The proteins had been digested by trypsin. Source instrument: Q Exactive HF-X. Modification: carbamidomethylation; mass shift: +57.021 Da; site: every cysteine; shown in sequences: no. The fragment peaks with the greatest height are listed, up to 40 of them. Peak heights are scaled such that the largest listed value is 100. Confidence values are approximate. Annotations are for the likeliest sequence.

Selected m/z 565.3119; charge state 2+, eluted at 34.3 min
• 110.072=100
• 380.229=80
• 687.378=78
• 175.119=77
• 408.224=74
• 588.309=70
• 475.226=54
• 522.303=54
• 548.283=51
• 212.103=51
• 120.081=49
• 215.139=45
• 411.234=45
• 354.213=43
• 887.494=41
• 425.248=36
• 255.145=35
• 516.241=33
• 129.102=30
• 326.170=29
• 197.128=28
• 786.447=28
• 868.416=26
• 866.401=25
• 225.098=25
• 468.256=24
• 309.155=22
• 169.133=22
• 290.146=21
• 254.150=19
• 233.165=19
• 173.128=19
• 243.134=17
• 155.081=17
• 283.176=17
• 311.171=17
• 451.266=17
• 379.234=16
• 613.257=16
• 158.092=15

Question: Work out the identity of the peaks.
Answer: y1-NH3+ at 158.09; y1+ at 175.12; a2+ at 215.14; b2+ at 243.13; y2+ at 290.15; b3-H2O+ at 326.17; y4+ at 475.23; y5+ at 588.31; y6+ at 687.38; y7+ at 786.45; y8+ at 887.49

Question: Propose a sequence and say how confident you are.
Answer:
  ELTVVLGQDR | confident

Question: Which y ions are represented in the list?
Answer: y1, y2, y4, y5, y6, y7 and y8.

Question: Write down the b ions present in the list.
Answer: b2.